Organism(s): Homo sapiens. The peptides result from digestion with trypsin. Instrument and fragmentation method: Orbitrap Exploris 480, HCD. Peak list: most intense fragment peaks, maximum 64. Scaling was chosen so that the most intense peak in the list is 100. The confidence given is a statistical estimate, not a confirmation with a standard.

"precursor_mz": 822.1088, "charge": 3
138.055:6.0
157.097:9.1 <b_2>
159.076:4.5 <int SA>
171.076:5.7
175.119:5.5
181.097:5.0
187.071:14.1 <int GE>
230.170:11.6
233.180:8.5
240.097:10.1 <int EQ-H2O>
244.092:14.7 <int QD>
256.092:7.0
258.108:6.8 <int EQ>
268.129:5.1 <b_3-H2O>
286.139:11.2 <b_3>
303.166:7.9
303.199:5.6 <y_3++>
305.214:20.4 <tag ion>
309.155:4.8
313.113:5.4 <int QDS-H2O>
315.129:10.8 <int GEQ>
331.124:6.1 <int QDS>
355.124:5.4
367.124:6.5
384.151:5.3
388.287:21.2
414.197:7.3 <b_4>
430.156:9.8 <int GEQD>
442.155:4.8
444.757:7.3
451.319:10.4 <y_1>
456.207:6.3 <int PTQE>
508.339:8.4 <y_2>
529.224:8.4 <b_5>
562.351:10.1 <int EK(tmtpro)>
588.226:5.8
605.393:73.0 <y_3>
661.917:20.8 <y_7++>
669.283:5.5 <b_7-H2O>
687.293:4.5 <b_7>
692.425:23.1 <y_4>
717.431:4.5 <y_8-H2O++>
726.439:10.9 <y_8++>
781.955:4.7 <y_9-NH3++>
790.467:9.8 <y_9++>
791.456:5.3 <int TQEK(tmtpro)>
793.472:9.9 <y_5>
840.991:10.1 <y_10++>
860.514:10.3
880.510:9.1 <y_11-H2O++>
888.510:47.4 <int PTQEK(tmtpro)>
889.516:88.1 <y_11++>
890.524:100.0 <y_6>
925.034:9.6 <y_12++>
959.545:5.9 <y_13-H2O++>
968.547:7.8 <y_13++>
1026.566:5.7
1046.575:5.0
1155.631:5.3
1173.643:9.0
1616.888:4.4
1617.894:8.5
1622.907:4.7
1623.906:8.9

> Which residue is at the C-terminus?
K = lysine.

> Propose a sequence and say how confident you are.
#1 VGEQDSAPTQEK(tmtpro)PTSPGK(tmtpro) (very high, 99%)

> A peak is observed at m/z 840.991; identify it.
The ion at m/z 840.991 is y_10++, corresponding to the last 10 residues (TQEKPTSPGK), charge 2+.

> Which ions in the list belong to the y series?
y1, y2, y3, y4, y5, y6, y7, y8, y9, y10, y11, y12 and y13.

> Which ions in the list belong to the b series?
b2, b3, b4, b5 and b7.

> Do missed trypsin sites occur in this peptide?
Zero missed sites.